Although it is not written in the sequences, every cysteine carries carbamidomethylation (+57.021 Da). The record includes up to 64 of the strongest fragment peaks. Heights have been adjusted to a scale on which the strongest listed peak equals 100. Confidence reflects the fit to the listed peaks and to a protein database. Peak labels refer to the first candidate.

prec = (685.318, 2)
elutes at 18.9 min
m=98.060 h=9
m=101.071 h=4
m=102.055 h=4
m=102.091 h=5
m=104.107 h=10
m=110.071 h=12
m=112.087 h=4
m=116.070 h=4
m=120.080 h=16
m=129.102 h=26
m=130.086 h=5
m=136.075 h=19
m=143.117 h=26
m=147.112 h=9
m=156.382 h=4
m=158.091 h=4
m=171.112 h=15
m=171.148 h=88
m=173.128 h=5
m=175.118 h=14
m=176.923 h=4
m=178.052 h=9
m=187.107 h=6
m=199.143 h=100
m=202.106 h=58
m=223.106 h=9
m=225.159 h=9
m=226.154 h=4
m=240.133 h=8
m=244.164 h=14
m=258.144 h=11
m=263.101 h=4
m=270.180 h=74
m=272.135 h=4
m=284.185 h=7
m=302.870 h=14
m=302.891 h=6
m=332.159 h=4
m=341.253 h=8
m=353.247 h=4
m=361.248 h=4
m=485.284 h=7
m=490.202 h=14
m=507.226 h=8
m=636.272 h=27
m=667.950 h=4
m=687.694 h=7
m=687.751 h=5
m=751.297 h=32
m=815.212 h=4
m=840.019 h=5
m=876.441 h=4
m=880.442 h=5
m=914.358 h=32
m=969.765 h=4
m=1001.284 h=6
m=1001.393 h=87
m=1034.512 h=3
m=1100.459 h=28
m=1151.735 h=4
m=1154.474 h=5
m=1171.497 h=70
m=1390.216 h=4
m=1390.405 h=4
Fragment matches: 175.118 (y1+ +R); 507.226 (y3+ +W[+31.9898]N); 636.272 (y4+ +E); 751.297 (y5+ +D); 914.358 (y6+ +Y); 1001.393 (y7+ +S); 1100.459 (y8+ +V); 1171.497 (y9+ +A); 199.143 (b2+ +VV); 270.180 (b3+ +A); 158.091 (y1-NH3+); 272.135 (y2-NH3+); 490.202 (y3-NH3+); 1154.474 (y9-NH3+); 171.148 (a2+); 143.117 (int VA-CO); 171.112 (int VA); 187.107 (int VS); 240.133 (int AVS-H2O); 258.144 (int AVS); 102.055 (immonium E); 112.087 (immonium R-NH3); 136.075 (immonium Y)
Top hit: VVAVSYDEW[+31.9898]NR
Confidence: 90%
Next best: none found
Calculated monoisotopic mass: 1368.6310 Da; Share of listed intensity explained: 67%; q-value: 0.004; Measured neutral mass: 1368.621 Da

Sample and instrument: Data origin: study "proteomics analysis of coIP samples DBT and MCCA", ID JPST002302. The specimen is from Mus musculus. Experimental condition: treatment: anti-DBT antibody pull-down. Protein cleavage by trypsin. How were the spectra acquired? On Q Exactive, using HCD.